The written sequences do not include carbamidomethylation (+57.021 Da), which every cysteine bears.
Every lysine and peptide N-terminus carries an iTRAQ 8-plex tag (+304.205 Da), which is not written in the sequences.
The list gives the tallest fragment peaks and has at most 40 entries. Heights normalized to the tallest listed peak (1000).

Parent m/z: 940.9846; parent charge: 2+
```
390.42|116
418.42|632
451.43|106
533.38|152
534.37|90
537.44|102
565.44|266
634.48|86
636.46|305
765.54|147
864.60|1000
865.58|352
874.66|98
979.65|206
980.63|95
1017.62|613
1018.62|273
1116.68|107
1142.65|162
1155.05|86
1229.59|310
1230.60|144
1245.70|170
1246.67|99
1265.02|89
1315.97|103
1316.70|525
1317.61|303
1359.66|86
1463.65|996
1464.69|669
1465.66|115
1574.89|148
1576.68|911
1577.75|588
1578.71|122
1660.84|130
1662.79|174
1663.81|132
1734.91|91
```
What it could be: {"LFSSYDVENIFSR": "almost certain"}
Modifications: only the fixed ones
Chemical formula: C79[13C]7H129N20[15N]O26
From protein: Son of sevenless homolog 1 (Drosophila) (Sos1, A6H9Q3)
Location: 236-248
Neutral mass: 1879.955 Da
Order not fixed by the main ion series: I10-R13
Fragment annotation: 636.46 (y5) | 765.54 (y6) | 864.60 (y7) | 979.65 (y8) | 1142.65 (y9) | 1229.59 (y10) | 1316.70 (y11) | 1463.65 (y12) | 418.42 (b1) | 565.44 (b2) | 1017.62 (b6) | 1116.68 (b7) | 1245.70 (b8) | 1359.66 (b9) | 634.48 (b3-H2O) | 390.42 (a1) | 537.44 (a2) | 874.66 (a5) | 865.58 (y7 isotope) | 980.63 (y8 isotope) | 1018.62 (b6 isotope) | 1230.60 (y10 isotope) | 1246.67 (b8 isotope) | 1317.61 (y11 isotope) | 1464.69 (y12 isotope)

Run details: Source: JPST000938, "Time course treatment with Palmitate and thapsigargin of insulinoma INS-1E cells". Source species: Rattus rattus. Recorded for this sample: material: INS-1E insulinoma cells; strain: INS-1E. The peptides come from proteins digested with trypsin. Fragment spectra were generated by CID and measured on LTQ Orbitrap Velos. Expect fragment mass errors of up to 0.5 m/z.